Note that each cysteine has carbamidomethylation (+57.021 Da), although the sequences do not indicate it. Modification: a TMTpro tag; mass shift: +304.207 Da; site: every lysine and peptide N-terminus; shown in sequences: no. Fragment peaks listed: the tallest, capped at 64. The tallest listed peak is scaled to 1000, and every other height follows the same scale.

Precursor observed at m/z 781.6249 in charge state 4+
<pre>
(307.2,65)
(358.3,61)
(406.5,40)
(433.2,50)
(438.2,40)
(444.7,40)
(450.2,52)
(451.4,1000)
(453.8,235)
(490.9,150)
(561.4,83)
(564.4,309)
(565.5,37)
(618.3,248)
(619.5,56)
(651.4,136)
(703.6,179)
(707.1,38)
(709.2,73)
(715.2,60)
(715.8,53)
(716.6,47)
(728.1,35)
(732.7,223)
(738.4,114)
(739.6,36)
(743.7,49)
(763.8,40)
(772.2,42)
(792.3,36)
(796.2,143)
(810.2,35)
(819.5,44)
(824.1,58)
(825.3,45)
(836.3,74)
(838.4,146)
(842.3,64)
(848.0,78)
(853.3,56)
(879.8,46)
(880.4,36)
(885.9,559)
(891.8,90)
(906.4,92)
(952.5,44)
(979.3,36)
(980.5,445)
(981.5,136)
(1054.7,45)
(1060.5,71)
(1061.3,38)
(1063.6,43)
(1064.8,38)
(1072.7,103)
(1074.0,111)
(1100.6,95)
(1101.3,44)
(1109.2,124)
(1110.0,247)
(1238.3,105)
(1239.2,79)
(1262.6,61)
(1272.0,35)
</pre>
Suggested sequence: QQGPPPAPANDS(ph)DNEEDAPASSLK, confident
Mods: phosphorylation on S12
Formula: C116[13C]14H206N31[15N]4O51P
Error: +0.5 ppm
Intensity explained: 52%
Taxon: Mus musculus
Neutral mass: 3122.470 Da
Stretches of unproven order: Q1-Q2, P4-A7, P8-N10, D11-D17, P19-A20
Fragment annotation:
y1	451.4
b7	980.5
y2	564.4
b3	618.3
y6^2+	453.8
b7^2+	490.9
b14-H3PO4^2+	838.4
y3	651.4
b7 M+1	981.5
b19-H3PO4^2+	1109.2
y4	738.4
b17^2+	1074.0
y17^2+	1072.7
b18-H2O^2+	1100.6
y6	906.4
b2	561.4
b10	1262.6
b3 M+1	619.5
y2 M+1	565.5

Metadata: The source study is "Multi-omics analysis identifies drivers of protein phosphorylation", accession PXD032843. Sample source (organism): Mus musculus. Experimental condition: strain: Collaborative Cross strains (mixed in multiplex); material: kidney; treatment: fasted 6 hours; extract: Fe-NTA phosphopeptide enrichment; multiplexed samples: male and female mice of 58 Collaborative Cross strains plus pooled reference. Digestion of the proteins employed trypsin. Fragmentation type: CID. Fragment masses are of low resolution, good to about 0.5 m/z.